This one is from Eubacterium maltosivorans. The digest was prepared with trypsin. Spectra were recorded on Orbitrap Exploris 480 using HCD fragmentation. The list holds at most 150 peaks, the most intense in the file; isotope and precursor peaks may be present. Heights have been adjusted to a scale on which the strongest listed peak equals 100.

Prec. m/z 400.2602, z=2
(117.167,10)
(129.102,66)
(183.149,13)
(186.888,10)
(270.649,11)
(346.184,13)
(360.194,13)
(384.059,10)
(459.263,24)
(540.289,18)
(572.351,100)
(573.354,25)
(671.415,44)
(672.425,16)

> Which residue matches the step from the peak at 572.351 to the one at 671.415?
The match is valine (V): gap 99.064, residue mass 99.068.

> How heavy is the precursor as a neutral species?
Subtract 1.00728 from the m/z and multiply the result by 2: 798.506 Da.

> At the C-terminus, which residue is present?
Arginine, i.e. R.

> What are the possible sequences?
KVIINGR
P(correct): 99%

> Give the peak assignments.
346.18 = y3, 459.26 = y4, 572.35 = y5, 573.35 = y5 13C, 671.42 = y6, 672.43 = y6 13C

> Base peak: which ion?
m/z: 572.351 | Ion: y5 | Description: the last 5 residues (IINGR), charge 1+

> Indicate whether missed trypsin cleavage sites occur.
Number missed: 1, directly after K1.

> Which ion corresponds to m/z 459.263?
Ion y4 is the peak at m/z 459.263: the last 4 residues (INGR), charge 1+.